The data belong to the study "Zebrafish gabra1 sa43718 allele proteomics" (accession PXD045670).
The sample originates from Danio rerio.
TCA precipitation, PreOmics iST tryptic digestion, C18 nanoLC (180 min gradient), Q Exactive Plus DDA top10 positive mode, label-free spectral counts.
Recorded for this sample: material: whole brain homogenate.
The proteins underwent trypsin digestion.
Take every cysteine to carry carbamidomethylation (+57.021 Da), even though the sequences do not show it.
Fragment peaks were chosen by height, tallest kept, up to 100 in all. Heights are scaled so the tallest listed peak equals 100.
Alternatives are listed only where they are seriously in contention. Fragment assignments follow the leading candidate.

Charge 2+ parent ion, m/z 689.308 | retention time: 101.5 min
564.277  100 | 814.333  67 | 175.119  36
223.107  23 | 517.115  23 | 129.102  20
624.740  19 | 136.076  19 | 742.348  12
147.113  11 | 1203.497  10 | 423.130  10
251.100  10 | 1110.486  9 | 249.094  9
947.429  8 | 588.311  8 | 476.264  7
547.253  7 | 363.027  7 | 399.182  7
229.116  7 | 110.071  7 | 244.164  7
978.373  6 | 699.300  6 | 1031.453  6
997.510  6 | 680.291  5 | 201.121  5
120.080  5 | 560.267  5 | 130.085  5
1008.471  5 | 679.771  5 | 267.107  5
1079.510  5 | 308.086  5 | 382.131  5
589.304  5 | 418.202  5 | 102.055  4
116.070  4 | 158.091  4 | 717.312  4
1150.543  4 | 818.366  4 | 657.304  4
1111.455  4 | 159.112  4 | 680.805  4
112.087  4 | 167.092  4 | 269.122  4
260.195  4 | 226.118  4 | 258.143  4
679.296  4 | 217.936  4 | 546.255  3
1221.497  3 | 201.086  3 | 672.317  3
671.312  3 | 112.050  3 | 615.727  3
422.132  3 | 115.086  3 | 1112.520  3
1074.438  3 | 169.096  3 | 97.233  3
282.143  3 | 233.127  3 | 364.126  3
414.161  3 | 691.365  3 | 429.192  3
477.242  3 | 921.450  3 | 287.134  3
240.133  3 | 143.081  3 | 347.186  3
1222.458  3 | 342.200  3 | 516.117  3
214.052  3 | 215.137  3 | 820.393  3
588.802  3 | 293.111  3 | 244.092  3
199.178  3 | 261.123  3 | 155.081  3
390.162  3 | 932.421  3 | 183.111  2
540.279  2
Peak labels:
564.277  y4
814.333  b6
175.119  y1
223.107  a2
136.076  imm(Y)
1203.497  b9
251.100  b2
1110.486  y8-NH3
947.429  y7-NH3
547.253  y4-NH3
699.300  b5
680.291  precursor-H2O++
418.202  y6++
102.055  imm(E)
158.091  y1-NH3
818.366  y6-NH3
680.805  precursor-NH3++
112.087  imm(R-NH3)
679.296  y5
546.255  y4-H2O
671.312  a5
1074.438  b8
233.127  int. PY-CO
414.161  b3
287.134  y2-NH3
293.111  int. YE
261.123  int. PY
390.162  int. PYE
Candidates, best first:
1) SYYERDPYER	secure, 99%
Intensity explained: 49%; Backbone bonds with an ion: 7 of 9; Protein match: RNA-binding protein 14 (zgc:77262, Q6P0G2); Species: Danio rerio; Precursor neutral mass: 1376.601 Da; Residues whose order the peaks leave open: S1-Y2, P7-Y8